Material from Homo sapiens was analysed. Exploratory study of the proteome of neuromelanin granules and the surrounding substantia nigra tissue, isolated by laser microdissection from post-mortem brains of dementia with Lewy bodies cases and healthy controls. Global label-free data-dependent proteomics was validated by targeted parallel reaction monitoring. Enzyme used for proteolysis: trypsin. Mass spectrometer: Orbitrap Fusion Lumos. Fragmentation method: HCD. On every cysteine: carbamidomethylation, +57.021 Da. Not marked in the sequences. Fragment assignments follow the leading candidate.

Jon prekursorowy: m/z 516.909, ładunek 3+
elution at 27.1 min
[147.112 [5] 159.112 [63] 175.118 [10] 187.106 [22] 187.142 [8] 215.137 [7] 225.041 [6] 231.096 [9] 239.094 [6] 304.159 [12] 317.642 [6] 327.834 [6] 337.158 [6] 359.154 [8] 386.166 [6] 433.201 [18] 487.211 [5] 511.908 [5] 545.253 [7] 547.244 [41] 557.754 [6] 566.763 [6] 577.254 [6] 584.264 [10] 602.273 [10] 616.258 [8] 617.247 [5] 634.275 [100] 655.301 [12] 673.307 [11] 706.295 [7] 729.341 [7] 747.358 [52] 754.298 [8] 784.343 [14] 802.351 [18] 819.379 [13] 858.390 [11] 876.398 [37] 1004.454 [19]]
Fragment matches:
159.112	a2
175.118	y1
187.106	b2
231.096	int(TE)
304.159	y2
317.642	y5++
359.154	int(TEQ)
386.166	int(EQGA)
433.201	y3
545.253	b5
547.244	y4
557.754	y10-H2O++
566.763	y10++
584.264	b6-H2O
602.273	b6
616.258	y5-H2O
617.247	y5-NH3
634.275	y5
655.301	b7-H2O
673.307	b7
729.341	y6-H2O
747.358	y6
784.343	b8-H2O
802.351	b8
858.390	y7-H2O
876.398	y7
1004.454	y9
Match: SVTEQGAELSNEER
Posterior probability: 99%
Mods: none | Intensity explained: 86% | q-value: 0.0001 | Source protein: 14-3-3 protein zeta/delta (YWHAZ, P63104) | Position in protein: 28-41 | Precursor neutral mass: 1547.705 Da | Residues whose order the peaks leave open: S1-V2, T3-E4